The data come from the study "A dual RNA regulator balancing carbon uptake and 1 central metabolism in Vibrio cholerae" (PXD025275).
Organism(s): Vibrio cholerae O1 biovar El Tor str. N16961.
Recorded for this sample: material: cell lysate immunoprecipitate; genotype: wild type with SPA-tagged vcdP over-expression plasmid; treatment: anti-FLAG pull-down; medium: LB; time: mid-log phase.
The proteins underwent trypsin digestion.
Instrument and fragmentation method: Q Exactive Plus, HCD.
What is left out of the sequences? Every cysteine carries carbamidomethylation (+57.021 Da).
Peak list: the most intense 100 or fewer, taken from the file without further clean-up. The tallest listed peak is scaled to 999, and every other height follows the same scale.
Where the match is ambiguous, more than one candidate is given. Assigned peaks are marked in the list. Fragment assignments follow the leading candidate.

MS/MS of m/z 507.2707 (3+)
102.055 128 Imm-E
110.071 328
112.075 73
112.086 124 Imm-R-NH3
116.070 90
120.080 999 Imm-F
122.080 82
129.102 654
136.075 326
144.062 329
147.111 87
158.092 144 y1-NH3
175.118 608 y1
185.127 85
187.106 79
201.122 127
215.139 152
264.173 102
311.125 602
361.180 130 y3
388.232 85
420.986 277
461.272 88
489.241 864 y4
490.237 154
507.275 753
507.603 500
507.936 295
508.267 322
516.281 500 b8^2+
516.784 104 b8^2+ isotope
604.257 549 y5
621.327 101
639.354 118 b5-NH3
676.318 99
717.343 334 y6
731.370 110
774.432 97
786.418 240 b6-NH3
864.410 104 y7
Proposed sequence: RRLETFLDQGER (confidence 99%)
Calculated mass: 1518.7903 Da; Cleavages seen: 6 of 11; From protein: Acetyl-coenzyme A carboxylase carboxyl transferase subunit beta (accD, Q9KTA3); Position in protein: 61-72; Precursor neutral mass: 1518.790 Da; Stretches of unproven order: R1-T5, G10-E11